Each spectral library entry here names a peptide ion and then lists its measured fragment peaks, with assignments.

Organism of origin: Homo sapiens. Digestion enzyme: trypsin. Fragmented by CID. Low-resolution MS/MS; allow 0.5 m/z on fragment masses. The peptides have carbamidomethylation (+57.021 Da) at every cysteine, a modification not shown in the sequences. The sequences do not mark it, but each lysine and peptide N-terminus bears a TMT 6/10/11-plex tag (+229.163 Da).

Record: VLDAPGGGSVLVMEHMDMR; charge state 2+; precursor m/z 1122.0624
Masse 329.3 Int. 6 [b1]
Masse 442.4 Int. 5 [b2]
Masse 557.4 Int. 100 [b3]
Masse 558.4 Int. 22 [b3 isotope]
Masse 628.4 Int. 19 [b4]
Masse 629.4 Int. 11
Masse 689.4 Int. 13 [y5]
Masse 714.5 Int. 7
Masse 731.5 Int. 30 [y13^2]
Masse 732.4 Int. 11
Masse 808.6 Int. 4
Masse 818.4 Int. 6 [y6]
Masse 839.5 Int. 5 [b7]
Masse 851.3 Int. 5
Masse 935.4 Int. 8
Masse 949.4 Int. 19 [y7]
Masse 950.5 Int. 10 [y7 isotope]
Masse 954.7 Int. 4
Masse 958.1 Int. 5 [y18^2]
Masse 969.8 Int. 8 [b17^2]
Masse 970.8 Int. 5
Masse 984.5 Int. 5
Masse 1016.3 Int. 4
Masse 1036.2 Int. 5
Masse 1043.8 Int. 5
Masse 1048.7 Int. 5
Masse 1053.8 Int. 5
Masse 1065.4 Int. 8
Masse 1066.2 Int. 4
Masse 1069.7 Int. 6
Masse 1071.3 Int. 6
Masse 1076.8 Int. 4
Masse 1082.7 Int. 7 [b10]
Masse 1084.0 Int. 13
Masse 1087.6 Int. 16
Masse 1088.8 Int. 7
Masse 1091.9 Int. 13
Masse 1092.8 Int. 8
Masse 1095.7 Int. 4
Masse 1098.8 Int. 6
Masse 1100.7 Int. 18
Masse 1104.8 Int. 12
Masse 1105.8 Int. 8
Masse 1109.8 Int. 6
Masse 1113.4 Int. 13 [p-H2O^2]
Masse 1114.0 Int. 8
Masse 1161.6 Int. 8 [y9]
Masse 1162.6 Int. 9
Masse 1168.2 Int. 5
Masse 1176.9 Int. 5
Masse 1195.7 Int. 10 [b11]
Masse 1196.7 Int. 6 [b11 isotope]
Masse 1198.9 Int. 8
Masse 1201.8 Int. 7
Masse 1260.7 Int. 4 [y10]
Masse 1294.9 Int. 23 [b12]
Masse 1295.9 Int. 15 [b12 isotope]
Masse 1296.8 Int. 5
Masse 1310.6 Int. 8
Masse 1311.6 Int. 8
Masse 1315.9 Int. 5
Masse 1352.7 Int. 4
Masse 1381.7 Int. 11
Masse 1382.8 Int. 12
Masse 1425.9 Int. 6 [b13]
Masse 1426.9 Int. 5 [b13 isotope]
Masse 1511.9 Int. 6
Masse 1512.9 Int. 26
Masse 1513.9 Int. 18
Masse 1514.8 Int. 6
Masse 1518.8 Int. 10 [y14]
Masse 1519.8 Int. 7 [y14 isotope]
Masse 1520.8 Int. 5
Masse 1542.9 Int. 4
Masse 1554.9 Int. 13 [b14]
Masse 1556.0 Int. 12 [b14 isotope]
Masse 1597.7 Int. 6 [y15-H2O]
Masse 1598.9 Int. 4
Masse 1615.8 Int. 54 [y15]
Masse 1616.8 Int. 47 [y15 isotope]
Masse 1617.8 Int. 21
Masse 1618.8 Int. 4
Masse 1630.0 Int. 4
Masse 1631.0 Int. 6
Masse 1668.9 Int. 6 [y16-H2O]
Masse 1686.9 Int. 71 [y16]
Masse 1687.9 Int. 85 [y16 isotope]
Masse 1688.9 Int. 29
Masse 1689.8 Int. 4
Masse 1701.1 Int. 6
Masse 1702.0 Int. 4
Masse 1801.9 Int. 9 [y17]
Masse 1802.9 Int. 9 [y17 isotope]
Masse 1804.0 Int. 4
Masse 1915.0 Int. 6 [y18]
Masse 1916.0 Int. 11
Masse 1938.2 Int. 25 [b17]
Masse 1939.1 Int. 28 [b17 isotope]
Masse 1940.1 Int. 13
Masse 1940.9 Int. 4
Match confidence: secure, 99%

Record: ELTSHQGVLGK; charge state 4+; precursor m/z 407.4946
Masse 188.6 Int. 2
Masse 217.3 Int. 14 [y2^2]
Masse 230.3 Int. 3
Masse 248.3 Int. 2
Masse 273.8 Int. 21 [y3^2]
Masse 288.3 Int. 1
Masse 308.3 Int. 5
Masse 345.1 Int. 1
Masse 345.9 Int. 3
Masse 347.9 Int. 2
Masse 350.1 Int. 1
Masse 352.1 Int. 10 [y5^2]
Masse 361.3 Int. 7
Masse 362.2 Int. 2
Masse 364.6 Int. 1
Masse 371.6 Int. 2
Masse 375.5 Int. 1
Masse 376.3 Int. 13 [y1]
Masse 377.3 Int. 2 [y1 isotope]
Masse 378.3 Int. 3
Masse 379.4 Int. 10
Masse 384.6 Int. 2
Masse 385.9 Int. 2
Masse 389.5 Int. 8
Masse 390.3 Int. 2
Masse 391.5 Int. 3
Masse 392.4 Int. 1
Masse 393.3 Int. 3
Masse 396.4 Int. 1
Masse 397.5 Int. 3
Masse 398.2 Int. 3
Masse 399.0 Int. 19 [b5^2]
Masse 400.0 Int. 1
Masse 401.1 Int. 3
Masse 402.2 Int. 1
Masse 415.4 Int. 1
Masse 418.1 Int. 8
Masse 432.3 Int. 2
Masse 433.4 Int. 38 [y2]
Masse 434.3 Int. 7 [y2 isotope]
Masse 435.4 Int. 6
Masse 458.9 Int. 3
Masse 473.4 Int. 1
Masse 491.9 Int. 6 [b7^2]
Masse 492.7 Int. 1
Masse 504.9 Int. 1
Masse 527.1 Int. 1
Masse 528.2 Int. 1
Masse 532.7 Int. 2
Masse 541.5 Int. 100 [b8^2]
Masse 542.4 Int. 14
Masse 546.3 Int. 4 [y3]
Masse 547.4 Int. 1 [y3 isotope]
Masse 598.0 Int. 31 [b9^2]
Masse 599.0 Int. 6
Masse 657.4 Int. 1
Match confidence: secure, 99%

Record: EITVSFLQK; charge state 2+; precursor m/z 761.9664
Masse 230.2 Int. 2
Masse 331.3 Int. 2 [a1]
Masse 344.3 Int. 9
Masse 345.3 Int. 3
Masse 359.2 Int. 9 [b1]
Masse 376.4 Int. 6 [y1]
Masse 444.4 Int. 2 [a2]
Masse 458.3 Int. 4
Masse 472.4 Int. 7 [b2]
Masse 504.4 Int. 3 [y2]
Masse 545.5 Int. 3
Masse 573.4 Int. 6 [b3]
Masse 607.2 Int. 3
Masse 617.5 Int. 5 [y3]
Masse 629.6 Int. 3
Masse 634.9 Int. 2
Masse 647.5 Int. 4
Masse 654.4 Int. 4 [b4-H2O]
Masse 656.6 Int. 8
Masse 657.5 Int. 3
Masse 659.5 Int. 8
Masse 660.5 Int. 4
Masse 668.3 Int. 4
Masse 669.9 Int. 2
Masse 672.4 Int. 7 [b4]
Masse 689.8 Int. 3
Masse 699.5 Int. 4
Masse 709.1 Int. 3
Masse 713.1 Int. 14
Masse 714.1 Int. 6
Masse 715.3 Int. 3
Masse 716.5 Int. 13
Masse 717.3 Int. 6
Masse 722.4 Int. 2
Masse 723.2 Int. 5
Masse 726.4 Int. 3
Masse 728.7 Int. 2
Masse 729.5 Int. 3
Masse 730.5 Int. 3
Masse 731.6 Int. 3
Masse 732.6 Int. 2
Masse 733.7 Int. 4
Masse 735.5 Int. 2
Masse 736.3 Int. 4
Masse 739.6 Int. 4
Masse 740.5 Int. 6
Masse 741.5 Int. 6
Masse 742.5 Int. 3
Masse 743.4 Int. 3
Masse 744.5 Int. 8
Masse 745.5 Int. 7
Masse 746.7 Int. 4
Masse 748.6 Int. 3
Masse 749.9 Int. 8
Masse 751.0 Int. 5
Masse 753.2 Int. 12 [p-H2O^2]
Masse 773.2 Int. 2
Masse 776.6 Int. 2
Masse 791.2 Int. 3
Masse 808.6 Int. 16
Masse 809.4 Int. 3
Masse 811.8 Int. 4
Masse 812.9 Int. 4
Masse 813.7 Int. 7
Masse 829.3 Int. 3
Masse 830.2 Int. 4
Masse 850.6 Int. 3
Masse 851.5 Int. 13 [y5]
Masse 852.5 Int. 4 [y5 isotope]
Masse 859.4 Int. 3
Masse 860.4 Int. 3
Masse 884.2 Int. 2
Masse 888.6 Int. 5 [b6-H2O]
Masse 890.5 Int. 3
Masse 891.2 Int. 4
Masse 906.5 Int. 4 [b6]
Masse 913.7 Int. 17
Masse 914.6 Int. 7
Masse 944.0 Int. 3
Masse 950.7 Int. 7 [y6]
Masse 951.5 Int. 2 [y6 isotope]
Masse 961.8 Int. 5
Masse 962.7 Int. 3
Masse 970.8 Int. 100
Masse 971.6 Int. 32
Masse 972.7 Int. 5
Masse 1019.7 Int. 4 [b7]
Masse 1020.6 Int. 2 [b7 isotope]
Masse 1051.7 Int. 11 [y7]
Masse 1052.7 Int. 4 [y7 isotope]
Masse 1147.7 Int. 5
Masse 1164.8 Int. 9 [y8]
Masse 1165.8 Int. 4 [y8 isotope]
Masse 1293.8 Int. 3
Masse 1364.9 Int. 3
Masse 1365.8 Int. 7
Masse 1366.9 Int. 4
Masse 1367.9 Int. 5
Masse 1368.8 Int. 4
Masse 1369.9 Int. 3
Match confidence: secure, 99%

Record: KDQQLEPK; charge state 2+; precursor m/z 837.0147
Masse 315.4 Int. 7
Masse 343.4 Int. 12
Masse 376.3 Int. 9 [y1]
Masse 473.4 Int. 97 [y2]
Masse 474.4 Int. 30 [y2 isotope]
Masse 475.2 Int. 6
Masse 536.4 Int. 9 [b5^2]
Masse 544.6 Int. 5
Masse 562.4 Int. 10
Masse 566.3 Int. 5
Masse 570.4 Int. 4
Masse 585.7 Int. 4
Masse 587.4 Int. 12 [b1]
Masse 588.5 Int. 8
Masse 590.3 Int. 19
Masse 600.8 Int. 12
Masse 602.4 Int. 7 [y3]
Masse 633.5 Int. 10
Masse 649.7 Int. 9 [b7^2]
Masse 650.6 Int. 6
Masse 661.4 Int. 40
Masse 662.2 Int. 5
Masse 687.4 Int. 5
Masse 690.7 Int. 12
Masse 702.5 Int. 53 [b2]
Masse 703.5 Int. 23 [b2 isotope]
Masse 704.5 Int. 12
Masse 715.5 Int. 6 [y4]
Masse 732.4 Int. 66
Masse 733.3 Int. 6
Masse 745.1 Int. 7
Masse 746.5 Int. 6
Masse 749.8 Int. 10
Masse 750.6 Int. 8
Masse 751.3 Int. 7
Masse 758.7 Int. 28
Masse 759.8 Int. 18
Masse 760.6 Int. 19
Masse 763.2 Int. 25
Masse 764.1 Int. 12
Masse 766.3 Int. 7
Masse 773.4 Int. 7
Masse 778.3 Int. 6
Masse 779.7 Int. 15
Masse 780.5 Int. 11
Masse 783.7 Int. 6
Masse 784.4 Int. 9
Masse 785.6 Int. 5
Masse 788.7 Int. 6
Masse 791.6 Int. 6
Masse 794.8 Int. 8
Masse 795.8 Int. 6
Masse 797.2 Int. 8
Masse 801.2 Int. 9
Masse 804.6 Int. 20
Masse 805.5 Int. 25
Masse 806.5 Int. 7
Masse 807.5 Int. 10
Masse 815.1 Int. 12
Masse 819.5 Int. 63
Masse 820.6 Int. 20
Masse 823.1 Int. 5
Masse 824.6 Int. 7
Masse 828.0 Int. 8
Masse 828.7 Int. 24
Masse 829.5 Int. 6
Masse 908.4 Int. 7
Masse 914.8 Int. 8
Masse 953.5 Int. 4 [y6-H2O]
Masse 954.7 Int. 25 [y6-NH3]
Masse 955.6 Int. 11 [y6-NH3 isotope]
Masse 958.7 Int. 14 [b4]
Masse 959.7 Int. 7 [b4 isotope]
Masse 971.7 Int. 22 [y6]
Masse 972.7 Int. 18
Masse 1043.7 Int. 4 [a5]
Masse 1044.8 Int. 4
Masse 1045.6 Int. 5
Masse 1071.8 Int. 16 [b5]
Masse 1072.8 Int. 15
Masse 1073.7 Int. 7
Masse 1086.7 Int. 13 [y7]
Masse 1087.7 Int. 6 [y7 isotope]
Masse 1111.7 Int. 7
Masse 1112.7 Int. 5
Masse 1172.8 Int. 8 [a6]
Masse 1174.8 Int. 6
Masse 1183.9 Int. 4
Masse 1200.8 Int. 100 [b6]
Masse 1201.8 Int. 84 [b6 isotope]
Masse 1202.7 Int. 19
Masse 1443.9 Int. 5
Masse 1501.0 Int. 4
Masse 1502.6 Int. 6
Masse 1514.9 Int. 7
Masse 1516.1 Int. 17
Masse 1517.0 Int. 23
Masse 1518.0 Int. 19
Masse 1519.1 Int. 29
Masse 1520.1 Int. 18
Match confidence: probable, 95%